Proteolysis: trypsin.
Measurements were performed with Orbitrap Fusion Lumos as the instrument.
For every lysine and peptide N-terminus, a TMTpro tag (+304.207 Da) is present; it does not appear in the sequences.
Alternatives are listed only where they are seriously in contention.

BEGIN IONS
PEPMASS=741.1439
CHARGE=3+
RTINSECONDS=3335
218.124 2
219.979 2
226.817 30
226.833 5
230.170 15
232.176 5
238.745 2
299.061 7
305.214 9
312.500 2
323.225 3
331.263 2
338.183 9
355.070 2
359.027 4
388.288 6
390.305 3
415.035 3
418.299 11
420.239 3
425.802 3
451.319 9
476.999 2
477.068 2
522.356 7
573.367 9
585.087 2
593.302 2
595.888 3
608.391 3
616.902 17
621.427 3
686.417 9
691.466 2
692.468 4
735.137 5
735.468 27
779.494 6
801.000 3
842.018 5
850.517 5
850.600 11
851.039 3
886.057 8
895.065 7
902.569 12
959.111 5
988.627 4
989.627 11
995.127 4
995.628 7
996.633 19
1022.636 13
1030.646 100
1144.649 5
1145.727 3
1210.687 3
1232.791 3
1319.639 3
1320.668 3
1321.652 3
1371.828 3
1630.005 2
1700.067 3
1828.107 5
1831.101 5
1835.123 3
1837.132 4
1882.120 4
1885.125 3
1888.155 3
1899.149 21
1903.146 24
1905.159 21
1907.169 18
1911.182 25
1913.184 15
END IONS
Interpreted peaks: 451.319 y1 +K, 522.356 y2 +A, 621.427 y3 +V, 692.468 y4 +A, 779.494 y5 +S, 989.627 y7 +PL, 1145.727 y8 +R, 573.367 y8(2+), 1371.828 y10 +PE, 686.417 y10(2+), 902.569 y11(2+) +K, 418.299 b1 +I, 850.600 b2 +K, 425.802 b2(2+), 1232.791 b5 +PER, 616.902 b5(2+), 801.000 b9(2+), 1700.067 b10 +V, 886.057 b11(2+) +A, 608.391 b5-17(2+), 842.018 b10-17(2+), 390.305 a1, 735.137 prec-18(3+), 735.468 prec-17(3+), 305.214 tag ion
Likeliest peptide: IKPERPLSAVAK (prob. 0.99)
Modifications: only the fixed ones; Elemental formula: C83[13C]21H180N20[15N]6O25; Error: -1.8 ppm; Intensity explained: 29%; Cleavages seen: 9 of 11; Protein match: AMP-ligase (Bd3151, Q6MIK4); Location: 85-96; Order not fixed by the main ion series: P3-E4, P6-L7